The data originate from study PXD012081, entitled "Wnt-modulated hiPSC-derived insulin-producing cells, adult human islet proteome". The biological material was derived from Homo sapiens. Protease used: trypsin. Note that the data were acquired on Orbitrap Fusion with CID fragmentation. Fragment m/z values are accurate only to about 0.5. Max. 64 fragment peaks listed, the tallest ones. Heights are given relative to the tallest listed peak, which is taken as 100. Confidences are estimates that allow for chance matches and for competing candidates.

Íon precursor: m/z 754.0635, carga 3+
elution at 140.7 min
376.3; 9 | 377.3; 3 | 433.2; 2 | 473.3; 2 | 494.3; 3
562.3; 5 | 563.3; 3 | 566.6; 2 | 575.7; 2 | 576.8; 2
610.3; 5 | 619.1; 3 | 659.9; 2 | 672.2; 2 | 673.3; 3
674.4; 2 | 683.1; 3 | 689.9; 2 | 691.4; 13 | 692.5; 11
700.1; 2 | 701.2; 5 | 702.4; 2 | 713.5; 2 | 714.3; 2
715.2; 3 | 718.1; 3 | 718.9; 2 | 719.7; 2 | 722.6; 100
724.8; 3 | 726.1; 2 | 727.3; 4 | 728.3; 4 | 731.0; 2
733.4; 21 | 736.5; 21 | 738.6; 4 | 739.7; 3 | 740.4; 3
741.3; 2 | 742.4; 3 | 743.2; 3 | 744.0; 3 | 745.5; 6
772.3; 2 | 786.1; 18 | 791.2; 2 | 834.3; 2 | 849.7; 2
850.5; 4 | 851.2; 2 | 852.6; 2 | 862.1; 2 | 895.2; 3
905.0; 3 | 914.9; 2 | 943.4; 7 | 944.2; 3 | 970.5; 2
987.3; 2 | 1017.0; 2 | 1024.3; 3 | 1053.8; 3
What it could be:
  [+229.1629]-DLTLDQAYSYAVEN[+0.9840]AK[+229.1629], low, 60%
Fragment ions: 376.3 y1+; 377.3 y1+ iso1; 562.3 y3+; 691.4 y4+